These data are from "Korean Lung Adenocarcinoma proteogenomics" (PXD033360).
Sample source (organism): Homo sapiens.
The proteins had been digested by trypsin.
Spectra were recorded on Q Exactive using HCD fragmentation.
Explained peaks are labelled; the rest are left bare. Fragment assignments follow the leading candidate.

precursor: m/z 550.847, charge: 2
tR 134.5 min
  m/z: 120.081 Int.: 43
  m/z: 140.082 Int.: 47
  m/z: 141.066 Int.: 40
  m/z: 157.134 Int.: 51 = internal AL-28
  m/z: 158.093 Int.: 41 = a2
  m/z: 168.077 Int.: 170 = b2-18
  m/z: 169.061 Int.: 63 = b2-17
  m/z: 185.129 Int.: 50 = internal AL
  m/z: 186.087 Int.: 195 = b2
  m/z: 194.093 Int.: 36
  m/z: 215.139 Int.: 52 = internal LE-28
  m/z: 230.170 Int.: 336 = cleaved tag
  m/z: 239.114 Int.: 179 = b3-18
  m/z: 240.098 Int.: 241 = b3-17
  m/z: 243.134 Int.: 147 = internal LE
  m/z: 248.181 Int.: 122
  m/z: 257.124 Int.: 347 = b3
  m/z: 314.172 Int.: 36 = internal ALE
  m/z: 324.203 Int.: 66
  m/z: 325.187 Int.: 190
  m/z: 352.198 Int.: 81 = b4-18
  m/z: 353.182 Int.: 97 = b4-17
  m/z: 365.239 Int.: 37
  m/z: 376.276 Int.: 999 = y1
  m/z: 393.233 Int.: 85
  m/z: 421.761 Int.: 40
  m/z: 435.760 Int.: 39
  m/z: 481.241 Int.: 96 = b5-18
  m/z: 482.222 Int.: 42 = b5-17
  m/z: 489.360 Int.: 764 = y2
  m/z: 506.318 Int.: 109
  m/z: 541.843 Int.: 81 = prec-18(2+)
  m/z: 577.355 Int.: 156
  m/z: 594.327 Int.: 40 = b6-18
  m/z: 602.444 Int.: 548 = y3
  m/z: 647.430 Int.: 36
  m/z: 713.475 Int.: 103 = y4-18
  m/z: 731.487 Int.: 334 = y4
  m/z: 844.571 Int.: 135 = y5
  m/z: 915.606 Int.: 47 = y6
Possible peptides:
- QGALELIK[TMT6plex] | near certain, 99%
Modified residues: a TMT 6/10/11-plex tag on K8
Molecular formula: C47[13C]4H90N11[15N]O14
Calculated mass: 1099.6804 Da
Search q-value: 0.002
From protein: Complement C3 (C3, P01024)
Taxon: Homo sapiens